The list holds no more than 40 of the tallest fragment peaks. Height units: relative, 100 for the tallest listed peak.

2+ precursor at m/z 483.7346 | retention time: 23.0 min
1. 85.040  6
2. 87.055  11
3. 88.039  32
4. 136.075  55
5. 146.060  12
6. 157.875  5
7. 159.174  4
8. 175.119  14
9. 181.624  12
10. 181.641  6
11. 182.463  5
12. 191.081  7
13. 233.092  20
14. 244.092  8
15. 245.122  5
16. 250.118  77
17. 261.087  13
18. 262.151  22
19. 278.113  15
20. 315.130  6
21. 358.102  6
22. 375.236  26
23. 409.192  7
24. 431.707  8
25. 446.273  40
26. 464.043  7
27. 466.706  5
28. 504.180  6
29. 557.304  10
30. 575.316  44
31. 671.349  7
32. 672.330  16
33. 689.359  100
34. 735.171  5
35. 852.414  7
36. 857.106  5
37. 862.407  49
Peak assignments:
  175.119 y1 +R
  262.151 y2 +S
  375.236 y3 +L
  446.273 y4 +A
  575.316 y5 +E
  689.359 y6 +N
  278.113 b2 +NY
  245.122 y2-NH3
  557.304 y5-H2O
  671.349 y6-H2O
  672.330 y6-NH3
  261.087 b2-NH3
  87.055 a1
  250.118 a2
  244.092 int NE
  315.130 int NEA
  136.075 immonium Y
Assignment: NYNEALSR, probability 99%
PTMs: none; Elemental formula: C40H63N13O15; Cleavages seen: 6 of 7; Measured neutral mass: 965.455 Da; Order taken from the database: N1-Y2

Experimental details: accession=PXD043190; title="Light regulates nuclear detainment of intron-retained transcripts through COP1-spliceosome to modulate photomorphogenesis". The material is from Arabidopsis thaliana. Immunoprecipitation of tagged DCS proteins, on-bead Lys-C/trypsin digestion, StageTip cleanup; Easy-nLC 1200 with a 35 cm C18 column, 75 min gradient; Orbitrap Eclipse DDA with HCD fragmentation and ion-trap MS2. Conditions of this sample: genotype: DCS2 overexpression (YFP tag); treatment: immunoprecipitation bait DCS2 (YFP tag). enzyme=trypsin. Precursor fragmentation: HCD.